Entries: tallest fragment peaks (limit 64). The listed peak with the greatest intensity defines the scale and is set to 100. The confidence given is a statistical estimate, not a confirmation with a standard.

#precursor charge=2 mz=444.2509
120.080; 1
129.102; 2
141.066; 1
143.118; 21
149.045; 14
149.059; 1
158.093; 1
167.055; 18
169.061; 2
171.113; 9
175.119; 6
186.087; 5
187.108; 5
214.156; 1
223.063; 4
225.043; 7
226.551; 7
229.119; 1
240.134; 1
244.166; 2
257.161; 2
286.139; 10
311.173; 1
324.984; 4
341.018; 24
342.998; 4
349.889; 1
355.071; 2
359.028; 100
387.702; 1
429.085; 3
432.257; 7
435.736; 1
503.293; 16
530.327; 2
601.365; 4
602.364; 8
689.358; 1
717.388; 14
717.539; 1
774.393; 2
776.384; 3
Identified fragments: y1 +R at 175.12 | y4 +GTV at 432.26 | y5 +A at 503.29 | y6 +V at 602.36 | y7 +D at 717.39 | b2 +GL at 171.11 | b3 +D at 286.14 | y1-NH3 at 158.09 | y2-NH3 at 257.16 | a2 at 143.12 | prec-NH3^2 at 435.74
Leading candidate: GLDVAGTVR
Match probability: 99%
Modifications: none | Calculated monoisotopic mass: 886.4872 Da | Explained intensity: 30% | Cleavages seen: 5 of 8 | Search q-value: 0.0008 | Protein match: alpha-D-xyloside xylohydrolase (FOMPIDRAFT_41842, S8G6T4)

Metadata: Taxon: Fomitopsis pinicola. Digestion of the proteins employed trypsin. MS used: Orbitrap Exploris 480.